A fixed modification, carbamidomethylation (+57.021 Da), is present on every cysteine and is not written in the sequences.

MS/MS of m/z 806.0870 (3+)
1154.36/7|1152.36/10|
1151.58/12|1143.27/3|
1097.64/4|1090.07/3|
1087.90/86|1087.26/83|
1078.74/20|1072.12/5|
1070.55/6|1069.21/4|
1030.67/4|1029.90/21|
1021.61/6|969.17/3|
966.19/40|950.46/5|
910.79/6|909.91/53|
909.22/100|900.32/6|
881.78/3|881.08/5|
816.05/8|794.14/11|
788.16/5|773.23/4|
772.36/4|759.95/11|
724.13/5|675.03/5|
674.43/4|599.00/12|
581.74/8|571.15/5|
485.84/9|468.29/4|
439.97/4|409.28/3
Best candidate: IEDQLGELAVYDGLKSFYN[Deamidated]LK (very likely, 95%)
Chemical formula: C111H170N24O36
Error: +7.5 ppm
Intensity explained: 53%
Bond coverage: 9 of 20
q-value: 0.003
Species: Trichococcus patagoniensis
Precursor neutral mass: 2415.239 Da
Residues whose order the peaks leave open: G6-L8, V10-L14, S16-K21
Interpreted peaks:
mz,ion
485.84,b4
571.15,a5
599.00,b5
724.13,y12^2
759.95,y13^2
772.36,y6
900.32,y7
909.22,y16^2
966.19,y17^2
969.17,b9
1029.90,y18^2
1087.90,y19^2
1151.58,y20^2

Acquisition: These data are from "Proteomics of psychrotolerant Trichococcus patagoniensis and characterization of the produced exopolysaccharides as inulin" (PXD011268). The sample was prepared from Trichococcus patagoniensis. Sample details: strain: DSM 18806T; material: cells; treatment: growth at 30 °C; extract: French press lysate, in-gel tryptic digest; fraction: gel slice b. Digest: trypsin. Which instrument and fragmentation? LTQ Orbitrap and CID. Fragments were measured at unit resolution, so match them within 0.5 m/z.